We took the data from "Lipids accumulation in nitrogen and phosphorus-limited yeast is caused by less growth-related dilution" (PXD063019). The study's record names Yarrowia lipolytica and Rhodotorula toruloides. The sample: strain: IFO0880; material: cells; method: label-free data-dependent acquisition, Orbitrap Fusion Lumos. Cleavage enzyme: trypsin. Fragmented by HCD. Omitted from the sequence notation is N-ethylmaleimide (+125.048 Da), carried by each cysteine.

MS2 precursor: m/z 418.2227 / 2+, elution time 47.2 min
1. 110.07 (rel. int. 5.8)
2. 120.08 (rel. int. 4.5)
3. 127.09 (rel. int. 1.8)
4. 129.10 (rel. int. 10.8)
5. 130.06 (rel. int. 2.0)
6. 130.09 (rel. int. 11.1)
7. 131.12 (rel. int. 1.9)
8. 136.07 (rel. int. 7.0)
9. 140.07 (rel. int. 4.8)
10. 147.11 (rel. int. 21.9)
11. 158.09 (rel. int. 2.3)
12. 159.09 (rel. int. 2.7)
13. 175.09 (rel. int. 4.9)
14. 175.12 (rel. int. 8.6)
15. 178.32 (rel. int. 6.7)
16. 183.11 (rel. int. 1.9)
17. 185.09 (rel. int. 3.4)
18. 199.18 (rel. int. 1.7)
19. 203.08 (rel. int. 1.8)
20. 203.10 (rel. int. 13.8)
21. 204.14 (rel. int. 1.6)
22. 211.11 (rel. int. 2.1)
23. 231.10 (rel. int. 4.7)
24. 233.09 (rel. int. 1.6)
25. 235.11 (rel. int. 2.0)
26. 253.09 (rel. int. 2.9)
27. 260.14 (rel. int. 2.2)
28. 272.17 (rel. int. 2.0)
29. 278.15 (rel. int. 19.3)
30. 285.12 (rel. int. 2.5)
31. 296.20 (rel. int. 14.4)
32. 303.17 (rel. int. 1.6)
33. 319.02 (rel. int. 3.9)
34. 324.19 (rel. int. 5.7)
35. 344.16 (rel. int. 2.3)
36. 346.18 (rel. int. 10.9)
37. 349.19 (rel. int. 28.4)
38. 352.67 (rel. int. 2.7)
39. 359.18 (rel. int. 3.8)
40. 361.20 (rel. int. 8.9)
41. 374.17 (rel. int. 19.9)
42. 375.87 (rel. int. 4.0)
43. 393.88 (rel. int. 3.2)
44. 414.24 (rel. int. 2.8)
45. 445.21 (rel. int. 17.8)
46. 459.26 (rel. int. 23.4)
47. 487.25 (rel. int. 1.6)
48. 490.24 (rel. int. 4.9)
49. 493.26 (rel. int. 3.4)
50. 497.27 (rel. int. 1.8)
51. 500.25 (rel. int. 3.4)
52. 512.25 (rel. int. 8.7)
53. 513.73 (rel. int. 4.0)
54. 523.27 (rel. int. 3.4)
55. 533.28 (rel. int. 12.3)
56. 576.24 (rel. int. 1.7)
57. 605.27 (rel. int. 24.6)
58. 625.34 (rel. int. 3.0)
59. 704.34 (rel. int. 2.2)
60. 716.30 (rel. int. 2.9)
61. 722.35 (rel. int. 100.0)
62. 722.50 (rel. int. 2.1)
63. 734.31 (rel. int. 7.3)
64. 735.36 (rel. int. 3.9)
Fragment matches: 147.11 is y1 +K, 278.15 is y2 +M, 349.19 is y3 +A, 512.25 is y4 +Y, 625.34 is y5 +L, 722.35 is y6 +N(-nh3), 211.11 is b2 +IN(-nh3), 324.19 is b3 +L, 487.25 is b4 +Y, 129.10 is y1-H2O, 130.09 is y1-NH3, 260.14 is y2-H2O, 183.11 is a2, 296.20 is a3, 459.26 is a4, 203.08 is int AM, 235.11 is int YA, 374.17 is int N(-nh3)LY, 445.21 is int N(-nh3)LYA, 136.07 is Imm-Y
Assignment: IN(-nh3)LYAMK (moderate, 75%); none of these (very weak, 25%)